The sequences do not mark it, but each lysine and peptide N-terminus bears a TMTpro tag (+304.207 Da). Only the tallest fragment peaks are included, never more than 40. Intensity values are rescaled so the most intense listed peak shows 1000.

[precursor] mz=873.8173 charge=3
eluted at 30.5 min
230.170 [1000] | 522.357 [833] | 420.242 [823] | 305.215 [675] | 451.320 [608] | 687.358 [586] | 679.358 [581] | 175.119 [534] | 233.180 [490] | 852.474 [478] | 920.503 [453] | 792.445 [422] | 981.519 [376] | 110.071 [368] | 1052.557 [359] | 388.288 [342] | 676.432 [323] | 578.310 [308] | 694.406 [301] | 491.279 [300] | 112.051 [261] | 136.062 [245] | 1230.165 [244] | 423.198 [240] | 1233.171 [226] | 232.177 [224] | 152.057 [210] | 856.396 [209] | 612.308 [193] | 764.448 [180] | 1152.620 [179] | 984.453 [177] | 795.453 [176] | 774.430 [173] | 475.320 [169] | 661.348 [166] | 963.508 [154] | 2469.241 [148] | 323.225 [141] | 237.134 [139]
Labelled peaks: 451.320 y1 +K | 522.357 y2 +A | 694.406 y4 +GD | 795.453 y5 +T | 852.474 y6 +G | 981.519 y7 +E | 1052.557 y8 +A | 420.242 b1 +D | 491.279 b2 +A | 578.310 b3 +S | 679.358 b4 +T | 792.445 b5 +L | 920.503 b6 +Q | 661.348 b4-H2O | 774.430 b5-H2O | 764.448 a5 | 305.215 intact tag
Leading candidate: DASTLQSQKAEGTGDAK [0.99]
Modified residues: only the fixed ones | Molecular formula: C92[13C]21H190N24[15N]6O39 | Intensity explained: 51% | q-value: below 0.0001 | Protein's organism: Homo sapiens | Neutral mass: 2618.430 Da

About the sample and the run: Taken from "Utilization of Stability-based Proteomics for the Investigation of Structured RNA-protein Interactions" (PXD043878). Origin (species): Homo sapiens. Recorded for this sample: strain: LNCaP; material: nuclear lysate. Proteins were digested with trypsin. Spectra were recorded on Orbitrap Exploris 480 using HCD fragmentation.